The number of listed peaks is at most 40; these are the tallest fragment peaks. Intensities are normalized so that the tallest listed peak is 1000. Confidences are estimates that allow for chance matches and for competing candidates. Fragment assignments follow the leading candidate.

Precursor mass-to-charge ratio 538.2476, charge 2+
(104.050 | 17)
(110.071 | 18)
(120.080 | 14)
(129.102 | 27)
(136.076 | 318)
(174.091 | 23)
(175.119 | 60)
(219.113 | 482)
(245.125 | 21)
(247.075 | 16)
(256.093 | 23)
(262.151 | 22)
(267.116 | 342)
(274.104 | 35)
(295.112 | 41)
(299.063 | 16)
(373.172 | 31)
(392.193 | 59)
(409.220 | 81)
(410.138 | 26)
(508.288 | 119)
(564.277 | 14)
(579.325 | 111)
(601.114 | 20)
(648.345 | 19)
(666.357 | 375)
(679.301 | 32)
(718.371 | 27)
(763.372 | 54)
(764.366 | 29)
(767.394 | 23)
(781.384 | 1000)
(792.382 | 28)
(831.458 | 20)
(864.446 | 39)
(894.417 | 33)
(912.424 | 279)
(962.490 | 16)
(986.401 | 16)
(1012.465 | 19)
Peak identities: y1 = 175.12 | y2 = 262.15 | y3 = 409.22 | y4 = 508.29 | y5 = 579.33 | y6 = 666.36 | y7 = 781.38 | y8 = 912.42 | b2 = 295.11 | b3 = 410.14 | y2-NH3 = 245.13 | y3-NH3 = 392.19 | y6-H2O = 648.35 | y7-H2O = 763.37 | y7-NH3 = 764.37 | y8-H2O = 894.42 | a2 = 267.12 | internal MD = 247.08 | internal DSA-H2O = 256.09 | internal DSA = 274.10 | internal DSAV = 373.17 | imm. F = 120.08 | imm. Y = 136.08
Call: YMDSAVFSR
Confidence in the match: very strong
Explained intensity: 79%
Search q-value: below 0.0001
Residues the ladder does not order: none

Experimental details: Proteolysis was carried out with trypsin. The peptides were measured on Orbitrap Fusion Lumos.